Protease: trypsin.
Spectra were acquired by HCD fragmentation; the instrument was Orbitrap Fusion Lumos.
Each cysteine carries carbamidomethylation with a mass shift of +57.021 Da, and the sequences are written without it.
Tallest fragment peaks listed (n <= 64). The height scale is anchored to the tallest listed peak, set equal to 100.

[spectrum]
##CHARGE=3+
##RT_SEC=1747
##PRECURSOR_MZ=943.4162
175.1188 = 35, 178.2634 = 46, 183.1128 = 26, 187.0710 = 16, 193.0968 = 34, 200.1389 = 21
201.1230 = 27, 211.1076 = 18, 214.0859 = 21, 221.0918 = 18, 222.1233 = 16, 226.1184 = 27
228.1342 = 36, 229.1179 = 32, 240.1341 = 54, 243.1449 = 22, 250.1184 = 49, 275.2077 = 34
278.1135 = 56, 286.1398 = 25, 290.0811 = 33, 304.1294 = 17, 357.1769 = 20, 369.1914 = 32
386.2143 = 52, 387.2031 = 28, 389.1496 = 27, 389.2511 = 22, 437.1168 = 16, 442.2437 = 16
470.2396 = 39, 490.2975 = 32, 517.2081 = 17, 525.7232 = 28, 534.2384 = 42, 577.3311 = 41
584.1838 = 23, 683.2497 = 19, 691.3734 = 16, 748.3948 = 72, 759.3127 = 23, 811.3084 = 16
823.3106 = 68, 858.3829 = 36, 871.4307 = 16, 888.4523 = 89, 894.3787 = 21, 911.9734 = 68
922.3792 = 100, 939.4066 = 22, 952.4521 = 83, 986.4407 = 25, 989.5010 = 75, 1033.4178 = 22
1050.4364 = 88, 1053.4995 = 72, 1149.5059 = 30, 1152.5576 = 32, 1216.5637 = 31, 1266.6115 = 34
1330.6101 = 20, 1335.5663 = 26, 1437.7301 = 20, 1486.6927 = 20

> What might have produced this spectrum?
[Gln->pyro-Glu]-QKFM[Oxidation]CEVQVEGYNYTGM[Oxidation]GNSTNKK
Chance of being right: 0.99

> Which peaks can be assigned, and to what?
EG internal	187.07
GY-CO internal	193.10
VQ-CO internal	200.14
EV-CO internal	201.12
EV-H2O internal	211.11
GY internal	221.09
b(2)-H2O	222.12
VQ internal	228.13
EV internal	229.12
b(2)	240.13
NK internal	243.14
YN-CO internal	250.12
y(2)	275.21
YN internal	278.11
VEG internal	286.14
CE internal	290.08
EVQ internal	357.18
b(3)-H2O	369.19
b(3)	387.20
CEV internal	389.15
y(3)	389.25
M[Oxidation]CE internal	437.12
b(4)-CH4SO	470.24
y(4)	490.30
b(4)-NH3	517.21
b(8)^2	525.72
b(4)	534.24
y(5)	577.33
FM[Oxidation]CE internal	584.18
y(6)	691.37
y(7)	748.39
b(6)-CH4SO	759.31
b(6)	823.31
b(7)-CH4SO	858.38
y(9)-CH4SO	888.45
a(7)	894.38
b(7)	922.38
y(9)	952.45
b(8)-CH4SO	986.44
y(10)-CH4SO	989.50
b(8)-NH3	1033.42
b(8)	1050.44
y(10)	1053.50
b(9)	1149.51
y(11)-CH4SO	1152.56
y(11)	1216.56
y(12)-CH4SO	1266.61
y(12)	1330.61
b(11)	1335.57
y(14)-CH4SO	1486.69

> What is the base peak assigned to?
The ion b(7) gives the peak at m/z 922.3792; it corresponds to the first 7 residues (QKFMCEV), charge 1+.

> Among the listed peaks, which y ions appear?
y2, y3, y4, y5, y6, y7, y9, y10, y11 and y12.